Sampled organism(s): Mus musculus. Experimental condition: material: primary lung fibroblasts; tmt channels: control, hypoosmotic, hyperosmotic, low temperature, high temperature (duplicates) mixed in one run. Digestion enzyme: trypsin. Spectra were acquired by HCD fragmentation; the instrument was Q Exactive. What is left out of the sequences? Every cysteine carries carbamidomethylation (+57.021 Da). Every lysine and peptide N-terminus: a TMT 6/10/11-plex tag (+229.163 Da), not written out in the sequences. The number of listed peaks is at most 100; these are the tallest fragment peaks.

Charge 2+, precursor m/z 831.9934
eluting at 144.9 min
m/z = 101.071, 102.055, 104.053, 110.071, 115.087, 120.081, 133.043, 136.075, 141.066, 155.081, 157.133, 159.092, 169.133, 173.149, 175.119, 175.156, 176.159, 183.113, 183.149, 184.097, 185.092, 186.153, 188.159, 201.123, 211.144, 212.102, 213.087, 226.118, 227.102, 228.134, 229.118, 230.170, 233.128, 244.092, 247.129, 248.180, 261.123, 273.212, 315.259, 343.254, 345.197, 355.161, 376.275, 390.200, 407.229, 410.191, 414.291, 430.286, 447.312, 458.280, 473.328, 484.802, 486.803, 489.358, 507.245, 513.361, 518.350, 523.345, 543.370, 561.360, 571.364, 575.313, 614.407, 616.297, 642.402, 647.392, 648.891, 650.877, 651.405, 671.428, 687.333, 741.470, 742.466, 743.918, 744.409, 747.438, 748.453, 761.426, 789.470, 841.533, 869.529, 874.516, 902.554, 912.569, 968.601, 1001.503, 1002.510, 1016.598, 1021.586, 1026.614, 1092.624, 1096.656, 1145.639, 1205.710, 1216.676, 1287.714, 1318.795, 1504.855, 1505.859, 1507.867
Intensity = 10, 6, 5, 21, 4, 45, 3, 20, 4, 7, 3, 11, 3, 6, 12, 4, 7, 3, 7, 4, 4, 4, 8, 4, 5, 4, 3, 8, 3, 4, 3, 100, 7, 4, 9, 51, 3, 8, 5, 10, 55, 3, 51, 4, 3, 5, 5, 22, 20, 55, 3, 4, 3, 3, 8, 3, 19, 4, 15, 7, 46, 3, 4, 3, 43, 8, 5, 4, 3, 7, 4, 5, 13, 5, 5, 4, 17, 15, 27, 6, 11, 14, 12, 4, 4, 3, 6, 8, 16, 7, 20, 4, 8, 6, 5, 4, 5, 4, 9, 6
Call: DLIAFLNEAAK (prob. 99%)
Mods: only the fixed ones | Mass error: -2.1 ppm | Backbone bonds with an ion: 10 of 10 | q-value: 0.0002 | Precursor neutral mass: 1661.972 Da | Order not shown by the fragments: none
Peak identities:
mz,ion
230.170,intact tag
458.280,b2
345.197,b1
376.275,y1
571.364,b3
120.081,imm F
642.402,b4
789.470,b5
430.286,a2
447.312,y2
1092.624,y8
518.350,y3
1021.586,y7
543.370,a3
874.516,y6
902.554,b6
1145.639,b8
1016.598,b7
647.392,y4
102.055,imm E
1205.710,y9
1216.676,b9
1318.795,y10
744.409,y5-NH3
244.092,int. NE
228.134,int. LN
614.407,a4
1287.714,b10